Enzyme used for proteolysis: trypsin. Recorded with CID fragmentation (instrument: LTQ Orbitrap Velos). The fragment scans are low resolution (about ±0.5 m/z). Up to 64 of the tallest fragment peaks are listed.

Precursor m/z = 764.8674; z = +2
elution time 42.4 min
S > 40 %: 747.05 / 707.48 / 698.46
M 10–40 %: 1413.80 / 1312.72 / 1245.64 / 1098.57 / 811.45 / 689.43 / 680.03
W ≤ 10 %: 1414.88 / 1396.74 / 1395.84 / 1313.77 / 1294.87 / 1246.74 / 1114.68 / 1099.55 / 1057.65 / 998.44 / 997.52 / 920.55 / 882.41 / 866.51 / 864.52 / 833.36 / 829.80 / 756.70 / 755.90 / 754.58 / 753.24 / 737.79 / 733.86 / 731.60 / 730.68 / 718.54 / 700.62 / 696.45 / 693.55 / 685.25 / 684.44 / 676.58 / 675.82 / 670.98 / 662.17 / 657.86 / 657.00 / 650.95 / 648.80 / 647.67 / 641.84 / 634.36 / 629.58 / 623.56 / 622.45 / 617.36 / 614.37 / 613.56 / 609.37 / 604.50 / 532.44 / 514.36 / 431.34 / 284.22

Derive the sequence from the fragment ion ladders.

Precursor (2+) at m/z 764.8674: neutral mass 1527.720 Da.

The y ions, taken from the C-terminus, build up from water plus a proton (19.018):
y ion 609.37: +590.35 = a gap of unknown composition
y ion 696.45: +87.08 = S
y ion 811.45: +115.00 = D
y ion 882.41: +70.96 = A
y ion 997.52: +115.11 = D
y ion 1098.57: +101.05 = T
y ion 1245.64: +147.07 = F
Delta mass, final y ion to intact peptide (MH+): 283.09 = a mass that would fit P + W

b series, reading in from the N-terminus, initial value a proton (1.007):
b ion 284.22: +283.21 = a mass that would fit P + W
b ion 431.34: +147.12 = F
b ion 532.44: +101.10 = T
b ion 718.54: +186.10 = a mass that would fit W, or A + D, or E + G, or S + V
b ion 833.36: +114.82 = D
b ion 920.55: +87.19 = S
b ion 1057.65: +137.10 = H
b ion 1114.68: +57.03 = G
b ion 1312.72: +198.04 = a mass that would fit P + T, or V + V
b ion 1413.80: +101.08 = T
Gap between the last b ion and the whole peptide (MH+, less water): 96.92 = P

Reading, N- to C-terminus: (283.21 Da)FTDADSHG(198.04 Da)TP (unresolved stretches are given as masses).

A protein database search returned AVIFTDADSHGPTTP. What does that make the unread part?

283.21 = AVI (calculated 283.190)
198.04 = PT (calculated 198.100)
Total: 1527.721 Da calculated, 1527.720 Da from the precursor.

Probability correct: 99%
Peak labels:
b14-H2O++ 698.46
b14++ 707.48
b14 1413.80
y13++ 680.03
b13 1312.72
y8 811.45
y11 1098.57
y12 1245.64
y9 882.41
y10 997.52
b14 13C 1414.88
y12++ 623.56
b7 718.54
parent-H2O++ 755.90
b13 13C 1313.77
y13-H2O++ 670.98
b14-H2O 1395.84
y7 696.45
b5 532.44
b11 1114.68
b9 920.55
b3 284.22
b4 431.34
b8 833.36
y6 609.37
b10 1057.65
y12 13C 1246.74
y11 13C 1099.55
y10 13C 998.44
y9-H2O 864.52
b5-H2O 514.36